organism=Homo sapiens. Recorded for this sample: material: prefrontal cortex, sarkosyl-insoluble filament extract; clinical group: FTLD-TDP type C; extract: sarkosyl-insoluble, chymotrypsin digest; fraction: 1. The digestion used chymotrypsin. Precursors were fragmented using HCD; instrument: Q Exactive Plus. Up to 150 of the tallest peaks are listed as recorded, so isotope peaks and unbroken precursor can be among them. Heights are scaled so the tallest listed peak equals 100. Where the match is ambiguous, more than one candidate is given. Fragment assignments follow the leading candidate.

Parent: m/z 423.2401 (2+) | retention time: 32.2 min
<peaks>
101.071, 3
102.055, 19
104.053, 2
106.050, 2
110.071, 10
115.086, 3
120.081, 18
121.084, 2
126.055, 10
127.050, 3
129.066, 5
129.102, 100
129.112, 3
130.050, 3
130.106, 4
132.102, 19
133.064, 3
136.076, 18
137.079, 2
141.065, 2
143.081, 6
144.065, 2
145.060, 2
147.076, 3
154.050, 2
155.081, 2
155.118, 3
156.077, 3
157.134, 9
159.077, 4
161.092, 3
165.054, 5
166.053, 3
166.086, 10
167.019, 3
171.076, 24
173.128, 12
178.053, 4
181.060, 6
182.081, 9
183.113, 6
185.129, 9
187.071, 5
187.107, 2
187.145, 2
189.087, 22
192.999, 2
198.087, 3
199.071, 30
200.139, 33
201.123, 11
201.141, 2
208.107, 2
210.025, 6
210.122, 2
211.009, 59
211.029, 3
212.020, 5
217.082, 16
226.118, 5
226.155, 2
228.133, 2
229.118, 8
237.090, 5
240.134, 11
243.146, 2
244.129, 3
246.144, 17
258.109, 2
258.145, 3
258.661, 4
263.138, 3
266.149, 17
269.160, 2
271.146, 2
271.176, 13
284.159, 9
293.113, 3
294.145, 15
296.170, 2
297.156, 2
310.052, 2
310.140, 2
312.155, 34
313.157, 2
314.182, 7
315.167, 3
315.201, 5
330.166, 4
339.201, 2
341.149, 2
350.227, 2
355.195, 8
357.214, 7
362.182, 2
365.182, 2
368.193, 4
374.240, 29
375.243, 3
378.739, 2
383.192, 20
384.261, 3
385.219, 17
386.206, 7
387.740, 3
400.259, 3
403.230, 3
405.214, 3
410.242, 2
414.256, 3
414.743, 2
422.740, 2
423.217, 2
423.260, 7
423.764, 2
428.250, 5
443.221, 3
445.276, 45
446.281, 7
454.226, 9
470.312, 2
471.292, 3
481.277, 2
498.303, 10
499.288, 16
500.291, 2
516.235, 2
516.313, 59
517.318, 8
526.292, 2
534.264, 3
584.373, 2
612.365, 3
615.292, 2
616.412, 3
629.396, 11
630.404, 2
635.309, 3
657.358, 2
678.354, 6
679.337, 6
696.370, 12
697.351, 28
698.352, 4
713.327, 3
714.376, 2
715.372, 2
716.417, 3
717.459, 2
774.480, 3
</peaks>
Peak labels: y1+ +L (132.102) | y2+ +N (246.144) | y3+ +K (374.240) | y4+ +A (445.276) | y5+ +A (516.313) | y5++ (258.661) | y6+ +L (629.396) | y6++ (315.201) | b2+ +ES (217.082) | b3+ +L (330.166) | b7+ (714.376) | y2-H2O+ (228.133) | y2-NH3+ (229.118) | y3-NH3+ (357.214) | y4-NH3+ (428.250) | y5-NH3+ (499.288) | y6-NH3+ (612.365) | b2-H2O+ (199.071) | b3-H2O+ (312.155) | b4-H2O+ (383.192) | b5-H2O+ (454.226) | b7-H2O+ (696.370) | b7-NH3+ (697.351) | a1+ (102.055) | a2+ (189.087) | int(AA-CO) (115.086) | int(AA) (143.081) | int(LA-CO) (157.134) | int(SL-CO) (173.128) | int(SL-H2O) (183.113) | int(LA) (185.129) | int(AK) (200.139) | int(SL) (201.123) | int(KN) (243.146) | int(AAK) (271.176) | int(AKN) (314.182) | int(LAAK) (384.261) | int(AAKN) (385.219) | int(AK) isotope (201.141) | b3-H2O+ isotope (313.157) | y3+ isotope (375.243) | y4+ isotope (446.281) | y5-NH3+ isotope (500.291) | y5+ isotope (517.318) | y6+ isotope (630.404) | b7-NH3+ isotope (698.352)
Likeliest peptide: ESLAAKNL (98%)
PTMs: none; Formula: C36H64N10O13; Matched intensity: 50%; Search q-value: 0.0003; Order not shown by the fragments: E1-S2